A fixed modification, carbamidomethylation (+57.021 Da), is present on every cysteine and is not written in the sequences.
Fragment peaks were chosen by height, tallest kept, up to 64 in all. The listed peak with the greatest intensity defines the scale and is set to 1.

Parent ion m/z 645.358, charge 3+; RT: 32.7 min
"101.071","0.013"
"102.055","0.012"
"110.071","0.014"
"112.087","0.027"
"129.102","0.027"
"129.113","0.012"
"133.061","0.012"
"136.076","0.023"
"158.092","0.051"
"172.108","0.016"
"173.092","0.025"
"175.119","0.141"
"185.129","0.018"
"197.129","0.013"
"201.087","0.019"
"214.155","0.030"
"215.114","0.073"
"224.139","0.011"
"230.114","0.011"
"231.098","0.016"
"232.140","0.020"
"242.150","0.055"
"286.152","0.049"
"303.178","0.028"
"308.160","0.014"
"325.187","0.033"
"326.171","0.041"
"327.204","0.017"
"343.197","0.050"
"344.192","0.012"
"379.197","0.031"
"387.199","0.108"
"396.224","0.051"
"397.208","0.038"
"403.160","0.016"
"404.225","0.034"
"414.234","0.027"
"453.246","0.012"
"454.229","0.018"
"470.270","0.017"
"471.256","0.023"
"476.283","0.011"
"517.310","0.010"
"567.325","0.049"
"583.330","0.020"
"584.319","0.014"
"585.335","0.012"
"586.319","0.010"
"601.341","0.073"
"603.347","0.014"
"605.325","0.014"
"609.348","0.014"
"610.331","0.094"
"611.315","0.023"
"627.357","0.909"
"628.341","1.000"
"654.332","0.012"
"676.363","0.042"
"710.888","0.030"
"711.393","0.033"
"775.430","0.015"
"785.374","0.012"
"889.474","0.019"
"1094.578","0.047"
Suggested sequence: IATEVPTKPVIMHVEGGR, 0.90
Chemical formula: C85H144N24O25S
Intensity explained: 14%
Backbone bonds with an ion: 7 of 17
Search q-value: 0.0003
Source protein: Probable fatty acid synthase Fas (Fatty acid synthetase) (fas, P95029)
Measured neutral mass: 1933.052 Da
Marked peaks:
175.119,y1
232.140,y2
654.332,y6
785.374,y7
1094.578,y10
710.888,y13^2+
185.129,b2
158.092,y1-17
215.114,y2-17
397.208,b4-18
102.055,imm. E
110.071,imm. H
112.087,imm. R-17
129.113,imm. R
711.393,y13^2+ M+1
Likely also present: EAAENVAESLTR, 2+, precursor 645.32. Ions: b2 201.087, y4 476.283, y5 605.325, y6 676.363, y7 775.430, y8 889.474

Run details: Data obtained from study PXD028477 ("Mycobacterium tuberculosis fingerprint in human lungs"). Species listed for the study: Homo sapiens and Mycobacterium tuberculosis H37Rv. Recorded for this sample: material: exhaled breath condensate; extract: total protein, trypsin digest. The protease used was trypsin. What were the spectra measured on? Q Exactive HF-X.